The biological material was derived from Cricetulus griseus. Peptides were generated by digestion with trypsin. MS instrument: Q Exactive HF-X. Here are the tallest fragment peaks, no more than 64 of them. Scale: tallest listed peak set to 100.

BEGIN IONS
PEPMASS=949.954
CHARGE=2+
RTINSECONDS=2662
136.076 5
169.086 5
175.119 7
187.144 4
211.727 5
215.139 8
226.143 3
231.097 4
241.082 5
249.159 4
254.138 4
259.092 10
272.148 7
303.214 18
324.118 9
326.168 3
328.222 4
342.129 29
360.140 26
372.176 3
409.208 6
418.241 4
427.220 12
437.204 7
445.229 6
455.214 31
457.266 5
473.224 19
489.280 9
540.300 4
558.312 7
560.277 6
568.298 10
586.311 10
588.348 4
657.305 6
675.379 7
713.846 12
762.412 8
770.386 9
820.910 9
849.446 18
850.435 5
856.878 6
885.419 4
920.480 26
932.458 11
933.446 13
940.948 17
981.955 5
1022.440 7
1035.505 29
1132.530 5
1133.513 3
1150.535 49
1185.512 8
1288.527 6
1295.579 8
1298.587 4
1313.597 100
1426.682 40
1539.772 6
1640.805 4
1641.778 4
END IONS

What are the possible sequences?
EETLLYDN[Deamidated]ASSSVADRK (almost certain)

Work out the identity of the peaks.
136.076 is Y immonium, 187.144 is int(TL-CO), 215.139 is int(TL), 231.097 is a2, 241.082 is b2-H2O, 259.092 is b2, 303.214 is y2, 328.222 is int(TLL), 342.129 is b3-H2O, 360.140 is b3, 418.241 is y3, 445.229 is a4, 455.214 is b4-H2O, 457.266 is int(ETLL), 473.224 is b4, 489.280 is y4, 558.312 is a5, 568.298 is b5-H2O, 586.311 is b5, 588.348 is y5, 657.305 is y12^2, 675.379 is y6, 713.846 is y13^2, 762.412 is y7, 770.386 is y14^2, 820.910 is y15^2, 849.446 is y8, 920.480 is y9, 940.948 is precursor-H2O^2, 1035.505 is y10, 1132.530 is y11-H2O, 1133.513 is y11-NH3, 1150.535 is y11, 1295.579 is y12-H2O, 1313.597 is y12, 1426.682 is y13, 1539.772 is y14, 1640.805 is y15

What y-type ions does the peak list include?
y2, y3, y4, y5, y6, y7, y8, y9, y10, y11, y12, y13, y14 and y15.

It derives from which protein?
Leucyl-cystinyl aminopeptidase (H671_2g6297, A0A061IDG6), residues 474 to 490; it is shared, with other genes numbering 2.

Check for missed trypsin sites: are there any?
After R16; 1 in total.